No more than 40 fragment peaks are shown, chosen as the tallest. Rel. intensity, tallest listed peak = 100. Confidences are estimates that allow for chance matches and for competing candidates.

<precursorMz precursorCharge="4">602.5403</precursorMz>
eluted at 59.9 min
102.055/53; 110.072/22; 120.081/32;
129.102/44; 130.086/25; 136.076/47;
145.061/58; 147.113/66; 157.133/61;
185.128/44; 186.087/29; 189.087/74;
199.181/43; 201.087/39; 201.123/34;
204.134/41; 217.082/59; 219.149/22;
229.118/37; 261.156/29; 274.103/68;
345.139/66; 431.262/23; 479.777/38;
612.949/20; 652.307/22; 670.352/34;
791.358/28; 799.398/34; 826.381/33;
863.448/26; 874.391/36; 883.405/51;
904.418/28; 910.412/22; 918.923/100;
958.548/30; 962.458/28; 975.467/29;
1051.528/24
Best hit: SGEAIIANANYHDTSPYRWGGK (0.99)
Modified residues: none; Share of listed intensity explained: 74%; Bonds covered: 13 of 21; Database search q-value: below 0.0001; Protein's organism: Mus musculus; Observed mass: 2406.132 Da; Residues whose order the peaks leave open: S1-G2, A9-Y11, H12-D13, T14-S15, P16-W19
Marked peaks: 102.055 (imm. E), 110.072 (imm. H), 129.102 (y1-H2O+), 130.086 (y1-NH3+), 136.076 (imm. Y), 145.061 (b2+), 147.113 (y1+), 157.133 (int(AI-CO)), 185.128 (int(AI)), 186.087 (int(AN)), 189.087 (int(TS)), 201.087 (int(EA)), 204.134 (y2+), 217.082 (int(DT)), 261.156 (y3+), 274.103 (b3+), 345.139 (b4+), 612.949 (y16+++), 652.307 (y11++), 826.381 (y14++), 863.448 (y7+), 874.391 (y15-H2O++), 883.405 (y15++), 910.412 (y16-NH3++), 918.923 (y16++), 975.467 (y17++), 1051.528 (y9+)

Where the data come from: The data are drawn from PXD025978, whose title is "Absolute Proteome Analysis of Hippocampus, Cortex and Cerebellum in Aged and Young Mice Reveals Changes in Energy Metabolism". The sample originates from Mus musculus. Label-free total protein approach proteomics comparing young (1 month) and aged (22 month) mouse brains. Hippocampus, frontal cortex and cerebellum from five animals per age group were analysed to assess age-related changes in energy metabolism and neurotransmission proteins. Sample conditions: strain: C57BL/10J; extract: SDS lysate, MED FASP LysC and trypsin digest. enzyme=trypsin. The mass spectrometer used was Q Exactive HF, with HCD as the fragmentation method.